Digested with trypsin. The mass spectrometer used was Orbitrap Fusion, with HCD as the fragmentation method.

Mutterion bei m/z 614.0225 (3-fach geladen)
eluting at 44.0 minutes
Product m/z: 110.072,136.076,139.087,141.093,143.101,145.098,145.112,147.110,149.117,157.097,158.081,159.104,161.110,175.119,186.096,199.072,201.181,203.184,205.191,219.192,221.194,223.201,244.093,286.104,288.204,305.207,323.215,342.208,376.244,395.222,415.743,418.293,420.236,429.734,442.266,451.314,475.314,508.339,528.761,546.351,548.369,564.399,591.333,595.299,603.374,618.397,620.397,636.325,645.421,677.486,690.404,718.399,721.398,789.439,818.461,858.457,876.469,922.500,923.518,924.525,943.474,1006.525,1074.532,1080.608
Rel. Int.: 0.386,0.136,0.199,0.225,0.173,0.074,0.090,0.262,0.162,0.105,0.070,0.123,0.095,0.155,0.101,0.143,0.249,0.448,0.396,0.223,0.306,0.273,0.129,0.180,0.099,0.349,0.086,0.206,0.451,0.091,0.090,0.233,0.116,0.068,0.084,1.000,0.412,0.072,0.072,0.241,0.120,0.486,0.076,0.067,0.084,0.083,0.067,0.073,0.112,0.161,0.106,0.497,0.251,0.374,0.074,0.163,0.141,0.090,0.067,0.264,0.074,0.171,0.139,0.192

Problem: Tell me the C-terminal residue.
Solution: Lysine, symbol K.

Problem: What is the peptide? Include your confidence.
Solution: (+304.21)-AVAGDASESALLK(+304.21)
Match probability: 99%

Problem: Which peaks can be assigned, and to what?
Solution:
mz,ion
451.31,y1
718.40,b5
564.40,y2
376.24,b1
475.31,b2
789.44,b6
546.35,b3
858.46,b7-H2O
677.49,y3
876.47,b7
1074.53,b9-H2O
244.09,AGD internal
690.40,a5
603.37,b4

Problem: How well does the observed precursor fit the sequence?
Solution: The computed m/z is 614.0260; the error is therefore -5.8 ppm.

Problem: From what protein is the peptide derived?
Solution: Sodium/potassium-transporting ATPase subunit alpha-1 (ATP1A1, P05024), residues 444 to 456 (shared; other genes: 3).